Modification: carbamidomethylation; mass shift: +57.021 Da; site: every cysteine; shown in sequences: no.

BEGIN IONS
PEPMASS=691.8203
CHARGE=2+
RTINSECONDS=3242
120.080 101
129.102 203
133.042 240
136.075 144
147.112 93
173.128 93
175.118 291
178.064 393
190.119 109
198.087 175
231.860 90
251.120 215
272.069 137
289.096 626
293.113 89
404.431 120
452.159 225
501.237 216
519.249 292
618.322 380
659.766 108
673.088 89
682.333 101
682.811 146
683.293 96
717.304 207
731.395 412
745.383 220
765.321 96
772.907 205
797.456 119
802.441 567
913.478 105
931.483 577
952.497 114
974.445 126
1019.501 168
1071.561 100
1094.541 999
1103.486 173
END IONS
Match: CQYEALVETNR
Confidence: almost certain
Also possible: none
Mods: only the fixed ones
Chemical formula: C57H91N17O21S
Calculated monoisotopic mass: 1381.6296 Da
Precursor error: -2.6 ppm
Intensity explained: 62%
Backbone bonds with an ion: 7 of 10
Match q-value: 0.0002
Precursor neutral mass: 1381.626 Da
Residues the ladder does not order: C1-Q2, E8-N10
Fragment assignments: {"133.04": "a1", "136.08": "imm(Y)", "175.12": "y1", "272.07": "b2-NH3", "289.10": "b2", "293.11": "int YE", "452.16": "b3", "501.24": "y4-H2O", "519.25": "y4", "618.32": "y5", "682.81": "prec-H2O 2+", "731.40": "y6", "765.32": "b6", "802.44": "y7", "913.48": "y8-H2O", "931.48": "y8", "1094.54": "y9"}

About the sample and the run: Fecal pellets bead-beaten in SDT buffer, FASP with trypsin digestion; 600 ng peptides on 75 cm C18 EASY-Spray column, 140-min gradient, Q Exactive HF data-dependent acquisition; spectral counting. Proteolysis was carried out with trypsin. Which instrument and fragmentation? Q Exactive HF and HCD.